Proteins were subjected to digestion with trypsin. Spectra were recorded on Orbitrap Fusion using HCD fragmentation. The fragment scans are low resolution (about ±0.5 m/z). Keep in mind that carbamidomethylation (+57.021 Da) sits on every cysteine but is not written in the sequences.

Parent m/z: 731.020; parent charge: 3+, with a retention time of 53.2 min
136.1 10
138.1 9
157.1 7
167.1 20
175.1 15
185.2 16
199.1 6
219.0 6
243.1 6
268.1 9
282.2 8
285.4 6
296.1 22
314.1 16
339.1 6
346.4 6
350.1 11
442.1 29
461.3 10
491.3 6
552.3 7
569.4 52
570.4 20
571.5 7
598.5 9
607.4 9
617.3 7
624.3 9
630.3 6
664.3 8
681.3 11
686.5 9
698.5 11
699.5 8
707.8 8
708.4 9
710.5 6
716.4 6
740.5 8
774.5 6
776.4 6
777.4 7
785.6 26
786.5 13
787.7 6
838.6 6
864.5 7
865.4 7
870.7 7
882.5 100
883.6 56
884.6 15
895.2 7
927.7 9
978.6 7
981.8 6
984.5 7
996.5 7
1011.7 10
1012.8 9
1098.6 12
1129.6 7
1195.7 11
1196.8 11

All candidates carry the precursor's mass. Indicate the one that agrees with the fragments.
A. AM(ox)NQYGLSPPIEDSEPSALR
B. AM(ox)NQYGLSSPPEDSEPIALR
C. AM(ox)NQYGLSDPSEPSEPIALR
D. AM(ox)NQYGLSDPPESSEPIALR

C, which is AM(ox)NQYGLSDPSEPSEPIALR. Ion matches (b and y): 8 for A, 11 for B, 18 for C and 15 for D.

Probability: 99%
Interpreted peaks:
ion	m/z
y1	175.1
y5	569.4
y5++	285.4
y6	698.5
y7	785.6
y8	882.5
y8++	442.1
y9	1011.7
y10	1098.6
y11	1195.7
y11++	598.5
b2	219.0
b3++	167.1
b4	461.3
b5	624.3
b6	681.3
b9	996.5
y1-H2O	157.1
y5-NH3	552.3
b6-NH3	664.3
b7-H2O	776.4
b7-NH3	777.4
imm. Y	136.1
y5 isotope	570.4
y7 isotope	786.5
y8 isotope	883.6